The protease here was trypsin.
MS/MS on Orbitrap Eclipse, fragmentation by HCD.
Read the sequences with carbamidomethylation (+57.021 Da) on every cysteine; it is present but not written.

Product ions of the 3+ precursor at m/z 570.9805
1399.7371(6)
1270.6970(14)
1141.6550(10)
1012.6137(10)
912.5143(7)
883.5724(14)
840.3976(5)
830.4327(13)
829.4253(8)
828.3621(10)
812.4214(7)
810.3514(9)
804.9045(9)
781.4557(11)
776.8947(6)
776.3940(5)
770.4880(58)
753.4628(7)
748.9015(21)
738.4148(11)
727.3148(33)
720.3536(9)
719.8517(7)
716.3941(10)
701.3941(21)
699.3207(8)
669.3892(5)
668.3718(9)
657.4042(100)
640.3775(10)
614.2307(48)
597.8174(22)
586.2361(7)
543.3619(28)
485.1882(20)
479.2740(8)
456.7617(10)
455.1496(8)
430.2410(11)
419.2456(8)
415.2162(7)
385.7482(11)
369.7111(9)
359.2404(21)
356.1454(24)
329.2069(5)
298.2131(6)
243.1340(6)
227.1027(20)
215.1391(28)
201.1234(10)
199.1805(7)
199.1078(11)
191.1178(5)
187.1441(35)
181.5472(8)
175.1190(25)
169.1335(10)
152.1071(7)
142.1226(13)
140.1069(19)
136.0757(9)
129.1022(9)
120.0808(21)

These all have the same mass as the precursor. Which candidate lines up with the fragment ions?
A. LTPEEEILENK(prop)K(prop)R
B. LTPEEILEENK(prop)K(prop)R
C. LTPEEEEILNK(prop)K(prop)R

C fits best. Matched b and y fragment ions: 12 for A, 10 for B and 16 for C.

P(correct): 90%
Annotation: y1 = 175.1190, a2 = 187.1441, int TP = 199.1078, b2 = 215.1391, int PE = 227.1027, int EI = 243.1340, y4++ = 329.2069, int PEE = 356.1454, y2 = 359.2404, y5++ = 385.7482, int PEEE = 485.1882, y3 = 543.3619, int PEEEE = 614.2307, y4-NH3 = 640.3775, y4 = 657.4042, b6 = 699.3207, int PEEEEI = 727.3148, y11++ = 748.9015, y5-NH3 = 753.4628, y5 = 770.4880, b7-H2O = 810.3514, b7 = 828.3621, y6 = 883.5724, y7 = 1012.6137, y8 = 1141.6550, y9 = 1270.6970, y10 = 1399.7371